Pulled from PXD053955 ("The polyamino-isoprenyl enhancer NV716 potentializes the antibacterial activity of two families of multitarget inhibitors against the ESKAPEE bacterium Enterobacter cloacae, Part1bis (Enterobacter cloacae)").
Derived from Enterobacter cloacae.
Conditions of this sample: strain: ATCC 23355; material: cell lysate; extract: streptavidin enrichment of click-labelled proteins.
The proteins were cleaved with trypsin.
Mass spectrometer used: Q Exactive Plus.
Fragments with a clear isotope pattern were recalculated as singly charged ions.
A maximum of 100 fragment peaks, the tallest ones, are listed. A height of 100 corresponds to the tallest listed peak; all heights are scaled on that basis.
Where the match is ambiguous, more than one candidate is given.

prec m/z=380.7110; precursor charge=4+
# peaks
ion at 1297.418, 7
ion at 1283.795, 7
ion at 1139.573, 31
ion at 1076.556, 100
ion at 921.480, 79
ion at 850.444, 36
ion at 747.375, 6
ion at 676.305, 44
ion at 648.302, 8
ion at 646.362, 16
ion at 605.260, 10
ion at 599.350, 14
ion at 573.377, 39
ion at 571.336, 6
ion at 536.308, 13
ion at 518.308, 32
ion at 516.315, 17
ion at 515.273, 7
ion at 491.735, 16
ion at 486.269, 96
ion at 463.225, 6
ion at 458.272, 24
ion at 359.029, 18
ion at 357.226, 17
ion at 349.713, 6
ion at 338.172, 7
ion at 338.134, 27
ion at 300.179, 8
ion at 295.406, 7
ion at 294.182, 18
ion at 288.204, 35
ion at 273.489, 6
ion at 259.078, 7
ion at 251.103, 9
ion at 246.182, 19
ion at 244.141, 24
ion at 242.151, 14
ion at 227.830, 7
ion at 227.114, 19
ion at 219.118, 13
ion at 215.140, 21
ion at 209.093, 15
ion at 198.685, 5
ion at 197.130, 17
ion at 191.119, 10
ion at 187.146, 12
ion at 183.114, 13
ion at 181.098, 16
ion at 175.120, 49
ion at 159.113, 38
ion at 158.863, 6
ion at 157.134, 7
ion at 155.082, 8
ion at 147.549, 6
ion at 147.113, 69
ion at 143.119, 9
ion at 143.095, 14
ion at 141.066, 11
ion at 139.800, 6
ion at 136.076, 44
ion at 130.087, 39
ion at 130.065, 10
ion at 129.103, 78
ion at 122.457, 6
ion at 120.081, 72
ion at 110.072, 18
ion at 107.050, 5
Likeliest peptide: SRIEIAFDRGEVK
Confidence: secure, 99%
Matched intensity: 40%
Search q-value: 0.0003
Protein: Inorganic triphosphatase (HWQ14_08525, A0A7H8UCU7)
Protein positions: 136-148
Protein's organism: Enterobacter cloacae
Neutral mass: 1518.815 Da
Order not fixed by the main ion series: S1-R2, F7-E11
Annotated peaks: 486.269: b4+; 921.480: y8+; 129.103: y1-H2O+; 120.081: F immonium; 147.113: y1+; 130.087: y1-NH3+; 850.444: y7+; 458.272: a4+; 244.141: b2+; 227.114: b2-NH3+; 246.182: y2+; 357.226: b3+; 599.350: b5+; 300.179: b5++